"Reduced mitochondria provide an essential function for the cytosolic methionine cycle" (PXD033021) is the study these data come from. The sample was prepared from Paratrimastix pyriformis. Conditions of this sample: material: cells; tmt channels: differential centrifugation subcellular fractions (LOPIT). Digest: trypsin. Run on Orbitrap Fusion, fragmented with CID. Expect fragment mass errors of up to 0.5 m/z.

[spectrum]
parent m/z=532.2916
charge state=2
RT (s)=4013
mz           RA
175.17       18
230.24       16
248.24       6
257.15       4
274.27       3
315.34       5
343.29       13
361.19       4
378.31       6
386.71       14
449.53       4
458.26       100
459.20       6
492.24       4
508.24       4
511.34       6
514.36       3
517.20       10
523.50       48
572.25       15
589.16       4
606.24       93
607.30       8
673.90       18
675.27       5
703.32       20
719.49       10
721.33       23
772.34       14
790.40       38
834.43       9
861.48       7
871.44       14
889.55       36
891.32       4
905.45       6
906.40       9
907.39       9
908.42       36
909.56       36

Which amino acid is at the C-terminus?
Residue: arginine (R).

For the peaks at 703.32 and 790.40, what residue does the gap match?
The step is 87.08; serine (S) has residue mass 87.03 and matches it.

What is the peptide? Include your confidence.
[TMT6plex]-LDNMSVR
Match probability: 99%

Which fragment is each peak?
- 175.17: y1 +R
- 274.27: y2 +V
- 361.19: y3 +S
- 492.24: y4 +M
- 606.24: y5 +N
- 721.33: y6 +D
- 343.29: b1 +[TMT6plex]-L
- 458.26: b2 +D
- 572.25: b3 +N
- 703.32: b4 +M
- 790.40: b5 +S
- 889.55: b6 +V
- 257.15: y2-NH3
- 772.34: b5-H2O
- 871.44: b6-H2O
- 315.34: a1
- 861.48: a6
- 523.50: parent-H2O²⁺
- 459.20: b2 isotope
- 607.30: y5 isotope

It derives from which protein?
Small nuclear ribonucleoprotein Sm D1 (PAPYR_10527, A0ABQ8UAQ5), residues 313 to 319.

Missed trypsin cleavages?
None were missed.

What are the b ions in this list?
b1, b2, b3, b4, b5 and b6.

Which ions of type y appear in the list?
y1, y2, y3, y4, y5 and y6.